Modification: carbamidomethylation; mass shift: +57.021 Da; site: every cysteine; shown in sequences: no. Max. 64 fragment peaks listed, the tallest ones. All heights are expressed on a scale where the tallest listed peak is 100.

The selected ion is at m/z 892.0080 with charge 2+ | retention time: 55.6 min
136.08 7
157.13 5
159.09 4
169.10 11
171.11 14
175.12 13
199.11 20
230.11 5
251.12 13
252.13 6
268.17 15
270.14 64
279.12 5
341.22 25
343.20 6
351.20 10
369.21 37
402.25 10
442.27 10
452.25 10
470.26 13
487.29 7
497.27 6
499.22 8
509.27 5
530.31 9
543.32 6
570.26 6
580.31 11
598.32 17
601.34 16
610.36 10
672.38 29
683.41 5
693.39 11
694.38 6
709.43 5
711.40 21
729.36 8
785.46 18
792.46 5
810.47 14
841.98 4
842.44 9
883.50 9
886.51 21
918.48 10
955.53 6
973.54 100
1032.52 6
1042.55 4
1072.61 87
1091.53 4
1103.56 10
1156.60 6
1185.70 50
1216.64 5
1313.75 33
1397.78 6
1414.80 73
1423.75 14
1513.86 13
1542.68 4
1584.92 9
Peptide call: TPAVTQLVSTIAAQGAVR [99%]
Monoisotopic mass: 1781.9999 Da
Precursor error: +0.8 ppm
Matched intensity: 84%
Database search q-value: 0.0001
Explained peaks:
136.08 7 ?
157.13 5 ?
159.09 4 ?
169.10 11 internal-PA
171.11 14 a(2)
175.12 13 y(1)
199.11 20 b(2)
230.11 5 internal-TQ
251.12 13 ?
252.13 6 b(3)-18
268.17 15 internal-PAV
270.14 64 b(3)
279.12 5 ?
341.22 25 a(4)
343.20 6 internal-TQL
351.20 10 b(4)-18
369.21 37 b(4)
402.25 10 y(4)
442.27 10 a(5)
452.25 10 b(5)-18
470.26 13 b(5)
487.29 7 ?
497.27 6 internal-PAVTQ
499.22 8 ?
509.27 5 ?
530.31 9 y(5)
543.32 6 ?
570.26 6 ?
580.31 11 b(6)-18
598.32 17 b(6)
601.34 16 y(6)
610.36 10 internal-PAVTQL
672.38 29 y(7)
683.41 5 a(7)
693.39 11 b(7)-18
694.38 6 ?
709.43 5 ?
711.40 21 b(7)
729.36 8 ?
785.46 18 y(8)
792.46 5 b(8)-18
810.47 14 b(8)
841.98 4 ?
842.44 9 ?
883.50 9 parent-17^2
886.51 21 y(9)
918.48 10 ?
955.53 6 y(10)-18
973.54 100 y(10)
1032.52 6 ?
1042.55 4 ?
1072.61 87 y(11)
1091.53 4 ?
1103.56 10 ?
1156.60 6 ?
1185.70 50 y(12)
1216.64 5 ?
1313.75 33 y(13)
1397.78 6 y(14)-17
1414.80 73 y(14)
1423.75 14 ?
1513.86 13 y(15)
1542.68 4 ?
1584.92 9 y(16)
Probable second peptide in the scan: MFADYNSILGYYQAK, charge 2, m/z 892.42; its peaks: b(2) 279.12, y(4) 509.27, y(6) 729.36, y(7) 842.44, y(9) 1042.55, y(10) 1156.60

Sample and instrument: The sample was sourced from Synechocystis sp. PCC 6803 substr. GT-I. Experimental condition: strain: PCC 6803 substrain GT-I; material: cells; medium: BG-11; setting: turbidostat photobioreactor, artificial day-night light regime, 7% CO2. The digestion used trypsin. Note that the data were acquired on Q Exactive HF with HCD fragmentation.